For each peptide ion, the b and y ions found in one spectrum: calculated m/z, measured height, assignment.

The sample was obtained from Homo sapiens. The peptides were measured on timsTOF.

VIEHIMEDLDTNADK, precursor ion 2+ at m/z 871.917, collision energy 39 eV
> 213.160:5 <b2>
> 262.140:14 <y2>
> 333.177:15 <y3>
> 342.202:7 <b3>
> 447.220:13 <y4>
> 479.261:44 <b4>
> 548.267:37 <y5>
> 592.345:100 <b5>
> 663.294:13 <y6>
> 723.386:30 <b6>
> 776.378:18 <y7>
> 852.428:21 <b7>
> 891.405:19 <y8>
> 967.455:12 <b8>
> 1020.448:39 <y9>
> 1080.539:6 <b9>
> 1151.489:56 <y10>
> 1195.566:13 <b10>
> 1264.573:19 <y11>
> 1296.614:4 <b11>
> 1401.631:5 <y12>
> 1410.657:2 <b12>
> 1481.694:6 <b13>
> 1530.674:4 <y13>
> 1596.721:3 <b14>
> 1643.758:6 <y14>

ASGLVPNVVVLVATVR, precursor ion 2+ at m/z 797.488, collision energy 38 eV
> 216.098:21 <b3>
> 329.182:88 <b4>
> 375.235:22 <y3>
> 428.250:91 <b5>
> 446.272:11 <y4>
> 525.303:18 <b6>
> 545.341:18 <y5>
> 639.346:8 <b7>
> 658.425:39 <y6>
> 738.414:25 <b8>
> 757.493:13 <y7>
> 837.483:16 <b9>
> 856.561:25 <y8>
> 936.551:14 <b10>
> 955.630:7 <y9>
> 1049.635:13 <b11>
> 1069.673:11 <y10>
> 1148.704:15 <b12>
> 1166.726:100 <y11>
> 1265.794:9 <y12>

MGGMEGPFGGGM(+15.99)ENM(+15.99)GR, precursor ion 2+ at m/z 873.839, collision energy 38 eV
> 246.091:67 <b3>
> 377.131:74 <b4>
> 379.176:100 <y3>
> 493.219:31 <y4>
> 506.174:45 <b5>
> 563.195:55 <b6>
> 622.261:35 <y5>
> 660.248:73 <b7>
> 807.316:28 <b8>
> 864.338:59 <b9>
> 883.340:27 <y8>
> 921.359:35 <b10>
> 940.361:95 <y9>
> 1087.430:31 <y10>
> 1125.416:32 <b12>
> 1184.482:51 <y11>
> 1241.504:41 <y12>
> 1370.546:45 <y13>

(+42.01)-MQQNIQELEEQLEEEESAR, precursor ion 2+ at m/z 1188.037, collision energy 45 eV
> 246.156:42 <y2>
> 302.117:28 <b2>
> 333.188:18 <y3>
> 430.175:37 <b3>
> 462.231:100 <y4>
> 544.218:15 <b4>
> 591.273:59 <y5>
> 657.302:71 <b5>
> 720.316:62 <y6>
> 785.361:45 <b6>
> 849.358:66 <y7>
> 914.404:25 <b7>
> 962.443:50 <y8>
> 1027.488:36 <b8>
> 1090.501:58 <y9>
> 1156.530:28 <b9>
> 1219.544:21 <y10>
> 1285.573:24 <b10>
> 1348.586:26 <y11>
> 1413.631:25 <b11>
> 1461.670:24 <y12>
> 1526.716:22 <b12>
> 1590.713:33 <y13>
> 1655.758:15 <b13>

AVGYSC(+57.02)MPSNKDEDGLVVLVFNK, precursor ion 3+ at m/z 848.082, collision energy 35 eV
> 261.156:100 <y2>
> 408.224:71 <y3>
> 478.230:32 <b5>
> 507.293:37 <y4>
> 598.265:62 <b11++>
> 620.377:51 <y5>
> 638.260:29 <b6>
> 719.445:77 <y6>
> 769.301:47 <b7>
> 777.814:27 <b14++>
> 795.430:56 <y14++>
> 818.513:19 <y7>
> 862.866:53 <b16++>
> 887.473:48 <y16++>
> 912.401:38 <b17++>
> 931.598:42 <y8>
> 952.993:43 <y17++>
> 988.619:15 <y9>
> 1018.477:29 <b19++>
> 1033.008:43 <y18++>
> 1076.524:58 <y19++>
> 1103.646:32 <y10>
> 1158.056:28 <y20++>
> 1186.567:33 <y21++>

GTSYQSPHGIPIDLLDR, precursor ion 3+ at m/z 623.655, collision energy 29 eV
> 246.108:30 <b3>
> 403.230:12 <y3>
> 421.243:30 <y7++>
> 514.743:14 <b10++>
> 516.314:11 <y4>
> 563.270:18 <b11++>
> 574.825:21 <y10++>
> 623.351:33 <y11++>
> 624.262:18 <b6>
> 631.341:40 <y5>
> 666.867:29 <y12++>
> 677.325:27 <b13++>
> 730.896:21 <y13++>
> 744.425:7 <y6>
> 812.428:32 <y14++>
> 841.478:100 <y7>
> 847.923:5 <b16++>
> 855.944:49 <y15++>
> 954.562:7 <y8>
> 1011.583:12 <y9>
> 1028.480:14 <b10>
> 1148.642:19 <y10>
> 1245.695:13 <y11>

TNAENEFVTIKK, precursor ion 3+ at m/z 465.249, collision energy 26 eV
> 216.098:39 <b2>
> 275.208:39 <y2>
> 287.135:32 <b3>
> 368.242:21 <y6++>
> 388.292:52 <y3>
> 416.178:17 <b4>
> 489.340:100 <y4>
> 489.785:32 <y8++>
> 530.221:21 <b5>
> 554.306:55 <y9++>
> 588.408:38 <y5>
> 589.824:72 <y10++>
> 646.846:38 <y11++>
> 659.263:36 <b6>
> 735.476:27 <y6>
> 806.332:23 <b7>
> 864.519:18 <y7>
> 978.562:18 <y8>
> 1107.604:22 <y9>

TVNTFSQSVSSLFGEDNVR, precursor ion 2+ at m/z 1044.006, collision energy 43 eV
> 416.214:65 <b4>
> 503.257:75 <y4>
> 563.282:43 <b5>
> 632.300:70 <y5>
> 650.314:73 <b6>
> 689.321:100 <y6>
> 778.373:31 <b7>
> 836.390:67 <y7>
> 865.405:81 <b8>
> 949.474:69 <y8>
> 964.473:41 <b9>
> 1036.506:54 <y9>
> 1051.505:27 <b10>
> 1123.538:88 <y10>
> 1222.606:79 <y11>
> 1251.622:46 <b12>
> 1309.638:42 <y12>
> 1398.690:42 <b13>
> 1437.697:52 <y13>
> 1524.729:51 <y14>

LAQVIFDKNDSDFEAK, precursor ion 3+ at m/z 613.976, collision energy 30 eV
> 218.150:45 <y2>
> 313.187:15 <b3>
> 347.193:43 <y3>
> 412.255:65 <b4>
> 494.261:54 <y4>
> 525.340:49 <b5>
> 584.759:29 <y10++>
> 609.288:48 <y5>
> 658.294:42 <y11++>
> 673.833:32 <b12++>
> 696.320:45 <y6>
> 714.836:26 <y12++>
> 764.370:49 <y13++>
> 787.435:65 <b7>
> 811.347:16 <y7>
> 828.399:100 <y14++>
> 863.918:32 <y15++>
> 925.390:38 <y8>
> 1029.573:27 <b9>
> 1053.485:14 <y9>
> 1168.512:24 <y10>
> 1315.580:35 <y11>
> 1428.664:23 <y12>

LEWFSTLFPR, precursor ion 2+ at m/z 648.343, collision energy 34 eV
> 243.134:47 <b2>
> 272.172:29 <y2>
> 419.240:83 <y3>
> 429.213:22 <b3>
> 532.324:44 <y4>
> 576.282:29 <b4>
> 633.372:68 <y5>
> 663.314:15 <b5>
> 720.404:95 <y6>
> 867.472:100 <y7>
> 1053.552:19 <y8>
> 1182.594:20 <y9>